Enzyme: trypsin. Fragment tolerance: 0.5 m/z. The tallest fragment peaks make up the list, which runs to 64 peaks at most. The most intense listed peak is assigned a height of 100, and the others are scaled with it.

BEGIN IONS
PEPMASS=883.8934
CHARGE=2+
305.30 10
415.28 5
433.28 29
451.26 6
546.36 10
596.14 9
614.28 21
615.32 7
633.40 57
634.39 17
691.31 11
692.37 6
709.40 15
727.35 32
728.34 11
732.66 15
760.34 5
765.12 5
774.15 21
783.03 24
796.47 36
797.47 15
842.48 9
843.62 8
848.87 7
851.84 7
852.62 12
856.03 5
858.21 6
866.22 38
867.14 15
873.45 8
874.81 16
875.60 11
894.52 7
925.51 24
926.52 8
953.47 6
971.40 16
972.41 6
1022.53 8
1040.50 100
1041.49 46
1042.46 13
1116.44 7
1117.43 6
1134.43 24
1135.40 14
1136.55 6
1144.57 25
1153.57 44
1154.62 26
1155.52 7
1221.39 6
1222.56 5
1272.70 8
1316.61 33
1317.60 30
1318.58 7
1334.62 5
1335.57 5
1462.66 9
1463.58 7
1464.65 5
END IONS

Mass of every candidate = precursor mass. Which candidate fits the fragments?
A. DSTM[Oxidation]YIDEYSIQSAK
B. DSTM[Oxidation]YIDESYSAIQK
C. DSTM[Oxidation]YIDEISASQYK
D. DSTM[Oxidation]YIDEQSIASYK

A; DSTM[Oxidation]YIDEYSIQSAK. b and y ions matched in the spectrum: 20 for A, 16 for B, 14 for C and 13 for D.

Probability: 0.99
Ions assigned: y9 at 1040.50 | y6 at 633.40 | y9 13C at 1041.49 | y10 at 1153.57 | y7 at 796.47 | y11 at 1316.61 | b6 at 727.35 | y11 13C at 1317.60 | y4 at 433.28 | y10 13C at 1154.62 | y8 at 925.51 | y13^2+ at 783.03 | b9 at 1134.43 | b5 at 614.28 | y6 13C at 634.39 | b8 at 971.40 | p-H2O^2+ at 874.81 | y12^2+ at 732.66 | b6-H2O at 709.40 | y7 13C at 797.47 | b9 13C at 1135.40 | b6 13C at 728.34 | y5 at 546.36 | y3 at 305.30 | b5-H2O at 596.14 | b7 at 842.48 | b12 at 1462.66 | y8 13C at 926.52 | y9-H2O at 1022.53 | b9-H2O at 1116.44 | b12 13C at 1463.58 | b4 at 451.26 | b9-H2O 13C at 1117.43 | b10 at 1221.39 | b8 13C at 972.41 | b8-H2O at 953.47 | y4-H2O at 415.28 | b11 at 1334.62 | b11 13C at 1335.57 | b10 13C at 1222.56